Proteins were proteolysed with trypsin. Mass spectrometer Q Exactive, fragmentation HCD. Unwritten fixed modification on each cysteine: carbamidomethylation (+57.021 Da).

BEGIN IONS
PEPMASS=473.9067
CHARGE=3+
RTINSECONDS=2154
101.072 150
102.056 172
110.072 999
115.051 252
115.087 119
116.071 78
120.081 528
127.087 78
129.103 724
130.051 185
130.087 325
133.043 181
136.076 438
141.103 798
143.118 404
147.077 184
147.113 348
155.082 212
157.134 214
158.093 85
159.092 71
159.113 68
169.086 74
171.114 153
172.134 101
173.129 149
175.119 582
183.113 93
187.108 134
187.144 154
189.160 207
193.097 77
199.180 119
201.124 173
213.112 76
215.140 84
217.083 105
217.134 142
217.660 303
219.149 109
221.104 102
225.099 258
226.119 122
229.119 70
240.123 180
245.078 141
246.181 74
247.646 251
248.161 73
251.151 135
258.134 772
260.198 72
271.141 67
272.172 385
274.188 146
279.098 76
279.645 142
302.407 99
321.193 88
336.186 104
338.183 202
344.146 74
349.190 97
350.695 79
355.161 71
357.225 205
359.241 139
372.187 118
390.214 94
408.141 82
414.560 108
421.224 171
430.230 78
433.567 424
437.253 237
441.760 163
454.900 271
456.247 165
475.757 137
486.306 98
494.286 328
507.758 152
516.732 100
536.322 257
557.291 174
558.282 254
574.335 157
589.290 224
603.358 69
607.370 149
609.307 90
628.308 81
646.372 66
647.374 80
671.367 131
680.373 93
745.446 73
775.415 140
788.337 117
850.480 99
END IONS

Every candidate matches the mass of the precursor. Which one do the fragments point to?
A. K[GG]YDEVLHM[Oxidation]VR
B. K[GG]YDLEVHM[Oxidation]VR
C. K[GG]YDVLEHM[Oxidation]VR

A, peptide K[GG]YDEVLHM[Oxidation]VR.

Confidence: 0.99
Fragment matches:
* 102.056 = imm. E
* 110.072 = imm. H
* 136.076 = imm. Y
* 158.093 = y1-NH3
* 175.119 = y1
* 247.646 = y4-CH4SO++
* 274.188 = y2
* 279.645 = y4++
* 336.186 = y5++
* 357.225 = y3-CH4SO
* 421.224 = y3
* 475.757 = y8-CH4SO++
* 494.286 = y4-CH4SO
* 507.758 = y8++
* 557.291 = y9-CH4SO++
* 558.282 = y4
* 589.290 = y9++
* 607.370 = y5-CH4SO
* 671.367 = y5